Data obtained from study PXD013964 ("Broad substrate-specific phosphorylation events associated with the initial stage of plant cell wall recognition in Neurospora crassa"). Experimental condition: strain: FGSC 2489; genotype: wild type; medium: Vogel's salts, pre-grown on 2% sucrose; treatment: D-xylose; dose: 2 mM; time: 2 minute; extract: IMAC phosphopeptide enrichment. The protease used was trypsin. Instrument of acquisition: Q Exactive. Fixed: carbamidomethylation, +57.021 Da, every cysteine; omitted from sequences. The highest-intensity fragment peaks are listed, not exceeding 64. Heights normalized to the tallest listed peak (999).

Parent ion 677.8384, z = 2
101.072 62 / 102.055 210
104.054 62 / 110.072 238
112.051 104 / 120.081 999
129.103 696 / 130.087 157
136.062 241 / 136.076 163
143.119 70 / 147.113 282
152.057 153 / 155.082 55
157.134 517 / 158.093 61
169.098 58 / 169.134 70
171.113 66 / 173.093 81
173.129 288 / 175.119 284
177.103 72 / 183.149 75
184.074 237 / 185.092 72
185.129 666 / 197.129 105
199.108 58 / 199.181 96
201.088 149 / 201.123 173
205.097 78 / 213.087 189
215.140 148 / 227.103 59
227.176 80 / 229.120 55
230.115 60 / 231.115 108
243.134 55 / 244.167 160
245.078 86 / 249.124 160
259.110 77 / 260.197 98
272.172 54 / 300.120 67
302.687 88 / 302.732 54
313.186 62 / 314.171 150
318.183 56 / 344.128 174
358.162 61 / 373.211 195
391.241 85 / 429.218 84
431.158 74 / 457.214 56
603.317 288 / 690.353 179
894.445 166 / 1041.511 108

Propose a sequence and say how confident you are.
LAEFGFSPDMIK
Confidence: secure, 99%

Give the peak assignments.
102.055 → Imm-E
104.054 → Imm-M
120.081 → Imm-F
129.103 → y1-H2O
130.087 → y1-NH3
147.113 → y1
157.134 → a2
185.129 → b2
260.197 → y2
300.120 → int. SPD
314.171 → b3
344.128 → int. PDM
391.241 → y3
431.158 → int. SPDM
457.214 → int. PDMI
603.317 → y5
690.353 → y6
894.445 → y8
1041.511 → y9

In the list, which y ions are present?
y1, y2, y3, y5, y6, y8 and y9.